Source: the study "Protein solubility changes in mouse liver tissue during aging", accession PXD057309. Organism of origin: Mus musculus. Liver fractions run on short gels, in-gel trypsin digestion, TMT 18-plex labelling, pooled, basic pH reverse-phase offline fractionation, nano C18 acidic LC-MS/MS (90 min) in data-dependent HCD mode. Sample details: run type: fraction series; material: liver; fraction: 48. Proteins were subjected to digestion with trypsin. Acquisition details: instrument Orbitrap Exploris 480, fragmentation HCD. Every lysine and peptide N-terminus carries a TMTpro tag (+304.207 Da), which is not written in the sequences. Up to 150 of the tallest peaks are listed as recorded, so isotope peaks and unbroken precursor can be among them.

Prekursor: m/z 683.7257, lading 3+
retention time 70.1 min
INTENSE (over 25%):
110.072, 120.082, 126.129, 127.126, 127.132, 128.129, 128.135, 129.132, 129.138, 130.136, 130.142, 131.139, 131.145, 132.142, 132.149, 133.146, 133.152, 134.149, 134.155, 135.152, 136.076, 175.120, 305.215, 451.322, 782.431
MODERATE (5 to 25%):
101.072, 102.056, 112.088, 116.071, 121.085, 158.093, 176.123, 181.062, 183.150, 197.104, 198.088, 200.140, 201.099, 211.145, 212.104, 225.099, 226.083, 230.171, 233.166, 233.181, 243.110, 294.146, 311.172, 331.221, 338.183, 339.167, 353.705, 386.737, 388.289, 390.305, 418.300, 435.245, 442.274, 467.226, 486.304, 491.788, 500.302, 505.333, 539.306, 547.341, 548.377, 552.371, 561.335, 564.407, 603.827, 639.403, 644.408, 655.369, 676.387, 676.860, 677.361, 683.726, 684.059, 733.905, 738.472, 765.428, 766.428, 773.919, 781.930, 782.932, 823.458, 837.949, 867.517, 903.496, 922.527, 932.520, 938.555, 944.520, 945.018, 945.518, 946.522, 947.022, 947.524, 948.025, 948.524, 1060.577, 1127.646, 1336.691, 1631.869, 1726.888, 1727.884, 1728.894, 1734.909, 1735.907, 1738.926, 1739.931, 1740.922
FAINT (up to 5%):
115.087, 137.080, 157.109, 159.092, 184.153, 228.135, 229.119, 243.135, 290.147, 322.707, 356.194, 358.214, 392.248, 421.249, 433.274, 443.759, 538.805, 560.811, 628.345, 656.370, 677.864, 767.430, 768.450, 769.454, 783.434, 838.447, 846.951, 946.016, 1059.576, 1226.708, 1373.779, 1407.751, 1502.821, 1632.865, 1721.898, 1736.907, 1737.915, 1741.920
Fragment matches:
130.136 reporter
130.142 reporter
128.135 reporter
127.126 reporter
126.129 reporter
128.129 reporter
134.149 reporter
175.120 y1
129.138 reporter
129.132 reporter
135.152 reporter
131.139 reporter
133.146 reporter
134.155 reporter
127.132 reporter
132.149 reporter
133.152 reporter
132.142 reporter
131.145 reporter
120.082 immonium F
136.076 immonium Y
305.215 whole tag
676.387 b3
418.300 b1
823.458 b4
683.726 precursor(3+)
112.088 immonium R-NH3
102.056 immonium E
1631.869 y10
1127.646 y6
390.305 a1
121.085 immonium F isotope
922.527 b5
684.059 precursor(3+) isotope
158.093 y1-NH3
547.341 b2
176.123 y1 isotope
157.109 y1-H2O
1632.865 y10 isotope
1226.708 y7
137.080 immonium Y isotope
1373.779 y8
1502.821 y9
290.147 y2
Peptide candidates:
1) IEEFVYEKLDR - confident, 99%
Modifications: only the fixed ones
Elemental formula: C82[13C]14H151N17[15N]4O27
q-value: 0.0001
From protein: Endophilin-B1 (Sh3glb1, Q9JK48)
Residues: 75-85
Species: Mus musculus
Precursor neutral mass: 2048.155 Da